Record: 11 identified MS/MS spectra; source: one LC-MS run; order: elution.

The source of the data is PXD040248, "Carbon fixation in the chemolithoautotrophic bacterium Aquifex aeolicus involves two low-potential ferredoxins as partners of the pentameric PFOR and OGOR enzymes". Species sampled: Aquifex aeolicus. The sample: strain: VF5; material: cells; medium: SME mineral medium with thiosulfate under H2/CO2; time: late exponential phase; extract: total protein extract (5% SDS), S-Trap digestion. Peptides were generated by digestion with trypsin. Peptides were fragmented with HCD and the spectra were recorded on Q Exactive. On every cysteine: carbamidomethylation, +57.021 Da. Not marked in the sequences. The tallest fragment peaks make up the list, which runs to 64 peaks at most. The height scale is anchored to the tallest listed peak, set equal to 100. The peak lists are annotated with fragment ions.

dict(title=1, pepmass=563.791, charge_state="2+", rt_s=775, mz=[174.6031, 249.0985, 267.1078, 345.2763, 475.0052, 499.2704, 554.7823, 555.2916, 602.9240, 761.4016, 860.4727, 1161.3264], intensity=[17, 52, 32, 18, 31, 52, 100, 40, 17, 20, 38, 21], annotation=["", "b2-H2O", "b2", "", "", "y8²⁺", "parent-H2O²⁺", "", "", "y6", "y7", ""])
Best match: EHVEKEVEK
Match probability: 0.90
PTMs: none; Elemental formula: C48H79N13O18; Monoisotopic mass: 1125.5666 Da; Intensity explained: 67%; Taxon: Aquifex aeolicus

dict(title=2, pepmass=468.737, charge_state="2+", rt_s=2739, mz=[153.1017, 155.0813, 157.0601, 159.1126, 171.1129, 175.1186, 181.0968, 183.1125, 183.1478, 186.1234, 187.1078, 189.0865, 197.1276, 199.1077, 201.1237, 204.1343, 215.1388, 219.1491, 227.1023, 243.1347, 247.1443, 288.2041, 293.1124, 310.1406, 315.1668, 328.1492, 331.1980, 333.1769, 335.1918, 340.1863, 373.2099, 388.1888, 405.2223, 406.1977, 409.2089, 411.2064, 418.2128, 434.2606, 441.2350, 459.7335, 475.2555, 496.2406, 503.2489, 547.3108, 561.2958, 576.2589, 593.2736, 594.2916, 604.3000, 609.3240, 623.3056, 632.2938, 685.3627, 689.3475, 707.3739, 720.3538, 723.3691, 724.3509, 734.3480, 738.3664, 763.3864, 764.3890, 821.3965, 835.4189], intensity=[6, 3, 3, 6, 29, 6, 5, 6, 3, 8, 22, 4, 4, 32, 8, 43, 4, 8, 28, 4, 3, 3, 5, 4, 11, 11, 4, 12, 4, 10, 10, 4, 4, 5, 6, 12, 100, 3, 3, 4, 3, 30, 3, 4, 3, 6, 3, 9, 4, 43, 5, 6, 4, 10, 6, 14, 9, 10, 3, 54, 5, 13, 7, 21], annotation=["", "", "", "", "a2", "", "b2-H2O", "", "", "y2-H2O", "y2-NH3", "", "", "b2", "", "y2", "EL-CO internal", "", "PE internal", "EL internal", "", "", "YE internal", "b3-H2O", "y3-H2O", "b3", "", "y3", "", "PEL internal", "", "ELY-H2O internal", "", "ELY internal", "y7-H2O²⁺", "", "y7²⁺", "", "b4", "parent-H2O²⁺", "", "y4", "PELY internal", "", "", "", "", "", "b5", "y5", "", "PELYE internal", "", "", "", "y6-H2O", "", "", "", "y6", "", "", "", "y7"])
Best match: TPELYEGK
Match probability: 0.99
PTMs: none; Elemental formula: C42H65N9O15; Monoisotopic mass: 935.4600 Da; Intensity explained: 72%; Taxon: Aquifex aeolicus

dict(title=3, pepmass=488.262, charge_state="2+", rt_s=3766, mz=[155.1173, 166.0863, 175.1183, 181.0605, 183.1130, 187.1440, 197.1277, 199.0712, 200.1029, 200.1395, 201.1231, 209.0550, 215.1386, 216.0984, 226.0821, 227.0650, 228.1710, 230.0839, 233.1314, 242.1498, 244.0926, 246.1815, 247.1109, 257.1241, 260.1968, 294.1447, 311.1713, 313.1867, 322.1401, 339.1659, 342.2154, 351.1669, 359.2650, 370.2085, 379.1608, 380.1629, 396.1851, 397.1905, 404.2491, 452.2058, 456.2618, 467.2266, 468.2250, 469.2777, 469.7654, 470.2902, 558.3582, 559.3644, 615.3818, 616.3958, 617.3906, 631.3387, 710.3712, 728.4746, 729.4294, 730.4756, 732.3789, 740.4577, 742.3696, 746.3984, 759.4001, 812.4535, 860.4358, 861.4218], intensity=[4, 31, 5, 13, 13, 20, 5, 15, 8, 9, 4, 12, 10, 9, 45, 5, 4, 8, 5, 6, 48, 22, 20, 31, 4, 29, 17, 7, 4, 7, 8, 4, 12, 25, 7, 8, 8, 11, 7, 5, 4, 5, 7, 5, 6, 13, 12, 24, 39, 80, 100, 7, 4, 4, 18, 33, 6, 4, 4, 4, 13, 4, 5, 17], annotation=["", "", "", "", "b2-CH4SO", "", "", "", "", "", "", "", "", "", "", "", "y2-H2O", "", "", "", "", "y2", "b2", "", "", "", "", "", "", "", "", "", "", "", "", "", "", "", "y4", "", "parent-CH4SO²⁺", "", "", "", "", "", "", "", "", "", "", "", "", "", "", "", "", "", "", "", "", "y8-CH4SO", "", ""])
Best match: VM[+15.9949]LPDGTVK
Match probability: 0.90
PTMs: oxidation on M2; Elemental formula: C42H74N10O14S; Monoisotopic mass: 974.5107 Da; Intensity explained: 8%; Taxon: Aquifex aeolicus

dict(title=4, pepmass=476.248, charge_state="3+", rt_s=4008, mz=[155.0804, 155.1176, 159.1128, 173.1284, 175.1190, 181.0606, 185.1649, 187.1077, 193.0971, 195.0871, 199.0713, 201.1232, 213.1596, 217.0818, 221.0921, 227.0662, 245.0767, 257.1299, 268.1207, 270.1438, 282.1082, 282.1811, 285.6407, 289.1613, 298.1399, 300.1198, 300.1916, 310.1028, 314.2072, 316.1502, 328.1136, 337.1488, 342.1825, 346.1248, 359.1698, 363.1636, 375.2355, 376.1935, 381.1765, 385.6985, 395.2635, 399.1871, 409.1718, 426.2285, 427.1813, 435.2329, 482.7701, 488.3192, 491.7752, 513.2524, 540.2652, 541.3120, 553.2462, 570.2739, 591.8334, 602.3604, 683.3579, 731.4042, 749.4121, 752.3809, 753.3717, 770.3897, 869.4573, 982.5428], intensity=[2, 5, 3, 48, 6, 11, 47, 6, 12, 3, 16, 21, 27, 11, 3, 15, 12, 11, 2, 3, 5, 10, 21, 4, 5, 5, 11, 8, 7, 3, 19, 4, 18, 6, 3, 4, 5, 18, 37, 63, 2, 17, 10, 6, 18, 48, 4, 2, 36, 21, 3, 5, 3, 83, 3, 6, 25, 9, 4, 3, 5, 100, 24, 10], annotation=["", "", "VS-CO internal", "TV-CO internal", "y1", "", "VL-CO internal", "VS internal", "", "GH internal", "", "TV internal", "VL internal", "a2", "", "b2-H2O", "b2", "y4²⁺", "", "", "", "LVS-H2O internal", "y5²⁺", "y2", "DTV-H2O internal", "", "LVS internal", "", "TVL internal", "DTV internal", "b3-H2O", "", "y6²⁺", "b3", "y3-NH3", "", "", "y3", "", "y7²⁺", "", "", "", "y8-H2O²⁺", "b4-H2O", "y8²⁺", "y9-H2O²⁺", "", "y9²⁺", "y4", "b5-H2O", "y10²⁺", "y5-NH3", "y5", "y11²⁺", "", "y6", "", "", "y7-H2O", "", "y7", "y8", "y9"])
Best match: EDTVLVSIGHSNR
Match probability: 0.99
PTMs: none; Elemental formula: C59H99N19O22; Monoisotopic mass: 1425.7212 Da; Intensity explained: 82%; Taxon: Aquifex aeolicus

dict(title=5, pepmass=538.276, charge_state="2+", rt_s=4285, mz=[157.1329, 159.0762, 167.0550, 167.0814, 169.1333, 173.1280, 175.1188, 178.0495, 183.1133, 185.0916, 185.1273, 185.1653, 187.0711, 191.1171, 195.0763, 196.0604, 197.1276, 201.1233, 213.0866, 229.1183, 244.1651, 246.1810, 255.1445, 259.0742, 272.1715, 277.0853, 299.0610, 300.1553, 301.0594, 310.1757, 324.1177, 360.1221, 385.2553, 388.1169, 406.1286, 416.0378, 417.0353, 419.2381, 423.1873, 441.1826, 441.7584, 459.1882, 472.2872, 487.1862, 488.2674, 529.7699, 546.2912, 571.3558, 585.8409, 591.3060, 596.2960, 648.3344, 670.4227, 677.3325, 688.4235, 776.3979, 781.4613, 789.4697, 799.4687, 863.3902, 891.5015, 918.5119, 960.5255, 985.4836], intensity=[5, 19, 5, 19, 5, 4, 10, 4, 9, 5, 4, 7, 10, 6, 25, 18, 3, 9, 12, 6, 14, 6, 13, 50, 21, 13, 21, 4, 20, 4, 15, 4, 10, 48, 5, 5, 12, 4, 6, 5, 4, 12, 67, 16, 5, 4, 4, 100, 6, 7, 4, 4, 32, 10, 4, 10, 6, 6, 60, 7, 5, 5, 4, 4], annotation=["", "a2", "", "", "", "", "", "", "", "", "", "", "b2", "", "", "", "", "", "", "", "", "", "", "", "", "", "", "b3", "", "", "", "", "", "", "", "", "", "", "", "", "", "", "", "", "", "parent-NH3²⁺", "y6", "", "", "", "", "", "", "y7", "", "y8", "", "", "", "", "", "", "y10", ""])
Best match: DAIVMVEGGGK
Match probability: 0.90
PTMs: none; Elemental formula: C45H78N12O16S; Monoisotopic mass: 1074.5379 Da; Intensity explained: 8%; Taxon: Aquifex aeolicus

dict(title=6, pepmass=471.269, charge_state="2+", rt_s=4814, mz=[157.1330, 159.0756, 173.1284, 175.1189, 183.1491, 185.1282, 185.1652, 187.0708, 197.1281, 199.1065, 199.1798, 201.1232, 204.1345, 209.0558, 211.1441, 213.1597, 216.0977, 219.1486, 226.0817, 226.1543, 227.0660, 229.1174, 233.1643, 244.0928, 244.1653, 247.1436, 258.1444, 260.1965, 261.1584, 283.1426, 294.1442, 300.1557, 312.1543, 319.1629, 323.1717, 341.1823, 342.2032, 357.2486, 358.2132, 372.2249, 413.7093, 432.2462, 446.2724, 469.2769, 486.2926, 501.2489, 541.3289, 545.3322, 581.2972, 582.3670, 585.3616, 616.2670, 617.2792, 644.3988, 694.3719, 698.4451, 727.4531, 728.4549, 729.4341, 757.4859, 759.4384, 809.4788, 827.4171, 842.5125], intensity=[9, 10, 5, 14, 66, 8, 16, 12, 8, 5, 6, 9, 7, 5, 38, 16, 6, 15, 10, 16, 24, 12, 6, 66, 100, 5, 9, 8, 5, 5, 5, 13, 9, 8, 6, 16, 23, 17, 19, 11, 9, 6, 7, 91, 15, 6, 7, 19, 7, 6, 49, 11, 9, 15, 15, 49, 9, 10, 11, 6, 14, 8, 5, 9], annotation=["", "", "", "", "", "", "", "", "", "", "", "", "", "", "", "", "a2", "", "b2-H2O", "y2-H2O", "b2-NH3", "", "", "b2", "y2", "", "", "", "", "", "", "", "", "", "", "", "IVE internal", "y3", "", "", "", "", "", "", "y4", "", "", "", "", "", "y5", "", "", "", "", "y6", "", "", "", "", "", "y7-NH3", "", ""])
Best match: DQIVELPK
Match probability: 0.99
PTMs: none; Elemental formula: C42H72N10O14; Monoisotopic mass: 940.5229 Da; Intensity explained: 37%; Taxon: Aquifex aeolicus

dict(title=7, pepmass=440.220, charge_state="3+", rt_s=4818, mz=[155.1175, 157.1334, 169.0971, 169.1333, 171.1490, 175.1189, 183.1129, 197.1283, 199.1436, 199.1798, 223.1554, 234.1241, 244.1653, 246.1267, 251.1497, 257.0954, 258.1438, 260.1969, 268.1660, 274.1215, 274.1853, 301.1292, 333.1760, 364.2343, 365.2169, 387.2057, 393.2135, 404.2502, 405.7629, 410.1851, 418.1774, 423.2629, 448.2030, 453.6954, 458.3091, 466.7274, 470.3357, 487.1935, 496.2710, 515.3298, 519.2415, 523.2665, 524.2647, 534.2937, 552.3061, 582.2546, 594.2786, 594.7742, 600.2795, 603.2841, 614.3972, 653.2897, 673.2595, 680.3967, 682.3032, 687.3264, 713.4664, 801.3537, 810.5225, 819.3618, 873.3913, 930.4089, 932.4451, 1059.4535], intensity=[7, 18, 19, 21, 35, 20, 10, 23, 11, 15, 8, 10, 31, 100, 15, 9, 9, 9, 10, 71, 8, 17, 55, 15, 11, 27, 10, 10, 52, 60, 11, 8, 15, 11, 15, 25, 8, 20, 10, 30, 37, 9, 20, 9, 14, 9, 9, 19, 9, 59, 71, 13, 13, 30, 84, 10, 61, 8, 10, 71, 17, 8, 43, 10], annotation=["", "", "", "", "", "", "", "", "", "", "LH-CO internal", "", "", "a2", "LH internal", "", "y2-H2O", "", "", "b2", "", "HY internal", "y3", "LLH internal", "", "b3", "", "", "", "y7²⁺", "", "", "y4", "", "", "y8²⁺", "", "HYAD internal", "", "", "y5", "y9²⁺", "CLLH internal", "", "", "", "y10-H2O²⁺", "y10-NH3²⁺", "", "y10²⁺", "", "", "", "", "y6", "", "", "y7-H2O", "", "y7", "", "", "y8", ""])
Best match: ICLLHYADGEK
Match probability: 0.99
PTMs: only the fixed ones; Elemental formula: C58H91N15O18S; Monoisotopic mass: 1317.6387 Da; Intensity explained: 53%; Taxon: Aquifex aeolicus

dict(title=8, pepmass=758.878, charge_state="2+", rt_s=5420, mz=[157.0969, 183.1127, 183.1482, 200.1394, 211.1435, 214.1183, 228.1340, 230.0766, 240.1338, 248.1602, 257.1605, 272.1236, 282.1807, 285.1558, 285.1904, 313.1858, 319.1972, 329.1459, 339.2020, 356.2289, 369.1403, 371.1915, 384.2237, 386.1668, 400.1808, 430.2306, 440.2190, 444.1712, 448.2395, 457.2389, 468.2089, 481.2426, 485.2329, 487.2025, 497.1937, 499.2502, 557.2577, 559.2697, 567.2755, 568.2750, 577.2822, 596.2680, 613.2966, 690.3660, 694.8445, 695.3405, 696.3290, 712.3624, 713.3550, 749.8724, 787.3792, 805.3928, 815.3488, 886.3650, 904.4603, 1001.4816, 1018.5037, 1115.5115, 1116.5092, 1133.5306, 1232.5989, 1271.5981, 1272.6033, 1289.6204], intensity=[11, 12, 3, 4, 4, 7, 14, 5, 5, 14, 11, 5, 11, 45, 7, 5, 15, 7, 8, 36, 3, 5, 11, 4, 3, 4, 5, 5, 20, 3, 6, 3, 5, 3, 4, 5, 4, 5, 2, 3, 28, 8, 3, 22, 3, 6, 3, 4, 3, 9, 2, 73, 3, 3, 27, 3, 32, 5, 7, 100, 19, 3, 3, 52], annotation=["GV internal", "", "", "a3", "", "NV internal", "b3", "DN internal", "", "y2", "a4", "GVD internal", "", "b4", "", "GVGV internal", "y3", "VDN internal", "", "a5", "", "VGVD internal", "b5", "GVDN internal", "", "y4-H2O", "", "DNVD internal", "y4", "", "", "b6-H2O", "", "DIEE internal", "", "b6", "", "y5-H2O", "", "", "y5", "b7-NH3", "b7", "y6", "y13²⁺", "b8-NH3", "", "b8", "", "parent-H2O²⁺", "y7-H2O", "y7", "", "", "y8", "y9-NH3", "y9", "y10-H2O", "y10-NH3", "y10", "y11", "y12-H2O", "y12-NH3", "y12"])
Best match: AGVGVDNVDIEEATK
Match probability: 0.99
PTMs: none; Elemental formula: C63H105N17O26; Monoisotopic mass: 1515.7417 Da; Intensity explained: 87%; Taxon: Aquifex aeolicus

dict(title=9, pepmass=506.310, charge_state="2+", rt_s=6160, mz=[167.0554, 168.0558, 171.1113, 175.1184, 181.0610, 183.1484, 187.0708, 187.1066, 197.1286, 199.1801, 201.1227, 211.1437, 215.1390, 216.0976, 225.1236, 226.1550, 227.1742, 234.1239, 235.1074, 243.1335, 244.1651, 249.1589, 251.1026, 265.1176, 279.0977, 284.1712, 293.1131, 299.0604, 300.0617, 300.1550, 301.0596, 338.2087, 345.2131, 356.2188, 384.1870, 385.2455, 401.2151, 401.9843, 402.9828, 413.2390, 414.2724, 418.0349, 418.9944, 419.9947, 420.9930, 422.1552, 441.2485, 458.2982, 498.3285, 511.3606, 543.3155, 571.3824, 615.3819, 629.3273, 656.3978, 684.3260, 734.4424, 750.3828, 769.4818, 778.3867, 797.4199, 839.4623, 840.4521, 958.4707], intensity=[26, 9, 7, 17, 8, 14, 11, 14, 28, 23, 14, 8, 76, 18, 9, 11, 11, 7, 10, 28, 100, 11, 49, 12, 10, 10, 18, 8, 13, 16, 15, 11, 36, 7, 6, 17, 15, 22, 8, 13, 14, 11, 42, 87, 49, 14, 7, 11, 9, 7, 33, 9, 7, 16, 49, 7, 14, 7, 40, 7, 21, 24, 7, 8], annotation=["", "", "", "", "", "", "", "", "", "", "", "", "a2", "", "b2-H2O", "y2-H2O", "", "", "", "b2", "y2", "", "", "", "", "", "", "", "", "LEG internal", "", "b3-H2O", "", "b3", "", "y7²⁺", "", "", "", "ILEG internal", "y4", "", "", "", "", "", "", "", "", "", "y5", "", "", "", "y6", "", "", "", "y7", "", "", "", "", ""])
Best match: EIILEGIPK
Match probability: 0.99
PTMs: none; Elemental formula: C47H82N10O14; Monoisotopic mass: 1010.6012 Da; Intensity explained: 34%; Taxon: Aquifex aeolicus

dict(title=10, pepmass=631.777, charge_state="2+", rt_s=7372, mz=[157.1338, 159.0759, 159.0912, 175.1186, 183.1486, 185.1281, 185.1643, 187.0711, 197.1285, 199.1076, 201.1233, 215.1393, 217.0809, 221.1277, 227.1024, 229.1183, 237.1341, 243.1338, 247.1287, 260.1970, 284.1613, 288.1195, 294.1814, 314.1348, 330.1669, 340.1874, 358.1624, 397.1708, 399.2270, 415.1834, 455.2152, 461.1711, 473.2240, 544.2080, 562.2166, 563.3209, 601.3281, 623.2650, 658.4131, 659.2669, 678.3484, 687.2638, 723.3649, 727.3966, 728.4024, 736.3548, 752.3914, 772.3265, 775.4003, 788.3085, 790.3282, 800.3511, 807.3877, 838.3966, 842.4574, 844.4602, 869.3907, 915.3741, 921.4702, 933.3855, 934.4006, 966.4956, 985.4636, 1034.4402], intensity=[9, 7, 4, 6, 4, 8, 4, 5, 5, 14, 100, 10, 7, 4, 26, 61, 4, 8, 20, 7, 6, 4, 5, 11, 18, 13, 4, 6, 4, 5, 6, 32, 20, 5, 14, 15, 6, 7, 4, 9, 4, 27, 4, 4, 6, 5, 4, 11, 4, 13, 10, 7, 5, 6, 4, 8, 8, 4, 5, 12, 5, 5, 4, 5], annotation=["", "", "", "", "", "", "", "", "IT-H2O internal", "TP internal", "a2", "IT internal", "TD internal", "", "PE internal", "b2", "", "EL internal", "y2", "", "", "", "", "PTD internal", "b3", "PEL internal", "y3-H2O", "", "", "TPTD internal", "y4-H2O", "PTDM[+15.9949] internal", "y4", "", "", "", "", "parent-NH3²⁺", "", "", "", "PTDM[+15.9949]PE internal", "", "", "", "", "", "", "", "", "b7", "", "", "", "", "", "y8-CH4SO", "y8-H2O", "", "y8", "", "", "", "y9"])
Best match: DITPTDM[+15.9949]PELD
Match probability: 0.90
PTMs: oxidation on M7; Elemental formula: C52H83N11O23S; Monoisotopic mass: 1261.5384 Da; Intensity explained: 64%; Taxon: Aquifex aeolicus
Apparently also in the isolation window: LGKEEGILELEDPATFK [z=3] - 294.1814 (y2) | 563.3209 (y5) | 678.3484 (y6) | 727.3966 (b7) | 807.3877 (y7)

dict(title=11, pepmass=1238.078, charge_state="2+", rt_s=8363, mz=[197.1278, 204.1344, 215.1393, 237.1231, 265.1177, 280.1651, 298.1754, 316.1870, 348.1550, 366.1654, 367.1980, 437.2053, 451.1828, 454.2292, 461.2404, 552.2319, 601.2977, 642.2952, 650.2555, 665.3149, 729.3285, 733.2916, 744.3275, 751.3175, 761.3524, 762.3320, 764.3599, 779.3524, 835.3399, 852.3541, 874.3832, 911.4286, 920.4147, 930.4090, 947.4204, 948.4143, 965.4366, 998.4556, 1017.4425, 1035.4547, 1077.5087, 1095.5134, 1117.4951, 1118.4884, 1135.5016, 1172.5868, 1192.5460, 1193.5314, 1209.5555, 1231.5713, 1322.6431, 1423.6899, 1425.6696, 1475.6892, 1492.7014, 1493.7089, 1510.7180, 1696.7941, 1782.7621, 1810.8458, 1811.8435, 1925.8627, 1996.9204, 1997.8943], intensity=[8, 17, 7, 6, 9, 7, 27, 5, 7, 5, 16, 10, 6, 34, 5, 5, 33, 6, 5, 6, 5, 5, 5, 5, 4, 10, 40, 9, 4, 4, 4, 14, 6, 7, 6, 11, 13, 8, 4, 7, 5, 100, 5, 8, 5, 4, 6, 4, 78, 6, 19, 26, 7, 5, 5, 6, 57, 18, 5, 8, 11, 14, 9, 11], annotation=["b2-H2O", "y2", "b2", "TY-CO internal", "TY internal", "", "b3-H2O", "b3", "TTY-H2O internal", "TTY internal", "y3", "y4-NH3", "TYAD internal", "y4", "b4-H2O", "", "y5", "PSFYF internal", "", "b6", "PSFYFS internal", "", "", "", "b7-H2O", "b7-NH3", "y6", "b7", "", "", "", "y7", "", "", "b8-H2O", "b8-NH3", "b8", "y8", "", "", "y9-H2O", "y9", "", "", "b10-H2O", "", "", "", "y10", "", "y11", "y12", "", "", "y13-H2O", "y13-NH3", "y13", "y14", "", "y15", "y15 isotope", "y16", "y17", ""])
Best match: ITTYADNWSTINPSFYFSYGK
Match probability: 0.99
PTMs: none; Elemental formula: C117H159N25O35; Monoisotopic mass: 2474.1430 Da; Intensity explained: 84%; Taxon: Aquifex aeolicus